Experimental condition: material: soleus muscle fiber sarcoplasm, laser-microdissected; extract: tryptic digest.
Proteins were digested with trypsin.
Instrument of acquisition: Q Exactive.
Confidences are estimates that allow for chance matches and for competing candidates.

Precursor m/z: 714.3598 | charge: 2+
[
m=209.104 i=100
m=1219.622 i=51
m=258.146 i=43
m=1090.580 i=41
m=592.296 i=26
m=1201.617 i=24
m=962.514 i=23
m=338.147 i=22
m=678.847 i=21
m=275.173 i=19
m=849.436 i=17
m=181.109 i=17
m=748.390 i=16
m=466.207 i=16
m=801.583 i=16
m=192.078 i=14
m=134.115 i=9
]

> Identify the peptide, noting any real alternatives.
AHEGALTGVTTDQK (99%)

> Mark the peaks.
a2+ at 181.11 | b2+ at 209.10 | y2-NH3+ at 258.15 | y2+ at 275.17 | b3+ at 338.15 | b5+ at 466.21 | y5+ at 592.30 | y13++ at 678.85 | y7+ at 748.39 | y8+ at 849.44 | y9+ at 962.51 | y11+ at 1090.58 | y12-H2O+ at 1201.62 | y12+ at 1219.62